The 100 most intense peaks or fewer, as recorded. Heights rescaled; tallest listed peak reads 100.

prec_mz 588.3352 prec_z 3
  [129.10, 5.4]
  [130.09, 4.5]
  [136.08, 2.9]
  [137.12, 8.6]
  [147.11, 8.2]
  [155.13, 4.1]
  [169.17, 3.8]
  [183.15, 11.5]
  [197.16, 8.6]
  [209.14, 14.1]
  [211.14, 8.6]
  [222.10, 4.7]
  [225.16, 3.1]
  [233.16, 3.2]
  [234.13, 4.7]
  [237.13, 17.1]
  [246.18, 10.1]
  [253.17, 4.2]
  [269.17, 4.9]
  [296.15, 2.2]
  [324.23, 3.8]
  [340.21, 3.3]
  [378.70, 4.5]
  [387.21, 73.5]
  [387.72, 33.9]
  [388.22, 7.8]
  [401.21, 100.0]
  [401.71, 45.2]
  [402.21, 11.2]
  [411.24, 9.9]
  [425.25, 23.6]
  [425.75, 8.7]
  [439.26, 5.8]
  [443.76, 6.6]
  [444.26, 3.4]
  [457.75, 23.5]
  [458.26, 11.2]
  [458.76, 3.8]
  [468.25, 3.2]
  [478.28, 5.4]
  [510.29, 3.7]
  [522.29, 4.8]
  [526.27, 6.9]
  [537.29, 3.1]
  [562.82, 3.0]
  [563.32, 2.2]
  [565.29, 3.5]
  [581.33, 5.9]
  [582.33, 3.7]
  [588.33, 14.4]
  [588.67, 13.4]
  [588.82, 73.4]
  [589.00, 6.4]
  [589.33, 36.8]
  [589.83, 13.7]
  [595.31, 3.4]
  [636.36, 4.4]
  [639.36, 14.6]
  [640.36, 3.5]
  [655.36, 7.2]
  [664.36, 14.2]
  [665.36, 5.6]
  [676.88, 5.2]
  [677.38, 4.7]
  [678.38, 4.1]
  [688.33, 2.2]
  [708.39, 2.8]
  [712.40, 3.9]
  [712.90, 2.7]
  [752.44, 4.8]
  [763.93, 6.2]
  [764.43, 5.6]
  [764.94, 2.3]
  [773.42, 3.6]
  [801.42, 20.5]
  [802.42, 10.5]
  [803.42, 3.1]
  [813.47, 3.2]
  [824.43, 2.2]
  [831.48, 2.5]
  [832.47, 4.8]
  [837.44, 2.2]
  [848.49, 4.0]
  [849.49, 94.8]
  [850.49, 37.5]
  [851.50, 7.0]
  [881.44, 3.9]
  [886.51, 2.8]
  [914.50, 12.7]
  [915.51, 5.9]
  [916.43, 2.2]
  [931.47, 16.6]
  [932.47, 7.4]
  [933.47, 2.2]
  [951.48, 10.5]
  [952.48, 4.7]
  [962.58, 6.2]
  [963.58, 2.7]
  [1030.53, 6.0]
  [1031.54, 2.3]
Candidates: {"HVLQWHIPIIDAANK[Label:13C(6)15N(2)]": "99%"}
Molecular formula: C76[13C]6H127N21[15N]2O20 | Cleavages seen: 13 of 14 | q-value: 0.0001 | Measured neutral mass: 1761.984 Da | Order not fixed by the main ion series: L3-Q4
Peak assignments: 137.12 is y_1-H2O | 155.13 is y_1 | 183.15 is IP-CO internal | 209.14 is a_2 | 211.14 is IP internal | 237.13 is b_2 | 269.17 is y_2 | 324.23 is IPI internal | 340.21 is y_3 | 401.21 is b_6++ | 401.71 is b_6++ isotope | 402.21 is b_6++ 2nd isotope | 411.24 is y_4 | 425.25 is y_8++ | 425.75 is y_8++ isotope | 439.26 is PIID internal | 457.75 is b_7++ | 458.26 is b_7++ isotope | 458.76 is b_7++ 2nd isotope | 478.28 is b_4 | 510.29 is PIIDA internal | 526.27 is y_5 | 562.82 is b_9++ | 563.32 is b_9++ isotope | 565.29 is LQWH internal | 581.33 is PIIDAA internal | 582.33 is PIIDAA internal isotope | 588.33 is precursor+++ | 588.67 is precursor+++ isotope | 589.00 is precursor+++ 2nd isotope | 636.36 is a_5 | 639.36 is y_6 | 640.36 is y_6 isotope | 664.36 is b_5 | 665.36 is b_5 isotope | 676.88 is b_11++ | 677.38 is b_11++ isotope | 712.40 is b_12++ | 712.90 is b_12++ isotope | 752.44 is y_7 | 763.93 is y_13++ | 764.43 is y_13++ isotope | 764.94 is y_13++ 2nd isotope | 773.42 is a_6 | 801.42 is b_6 | 802.42 is b_6 isotope | 803.42 is b_6 2nd isotope | 813.47 is y_14++ | 831.48 is y_8-H2O | 832.47 is y_8-NH3 | 849.49 is y_8 | 850.49 is y_8 isotope | 851.50 is y_8 2nd isotope | 886.51 is a_7 | 914.50 is b_7 | 915.51 is b_7 isotope | 962.58 is y_9 | 963.58 is y_9 isotope

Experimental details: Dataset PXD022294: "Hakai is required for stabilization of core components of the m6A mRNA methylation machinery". The sample was sourced from Drosophila melanogaster. Conditions of this sample: strain: S2R+; material: cells; silac mix: Hakai knockdown (heavy) vs lacZ control knockdown (light), forward. Enzymatic digestion was performed using trypsin. Spectra from Q Exactive Plus, fragmentation method HCD.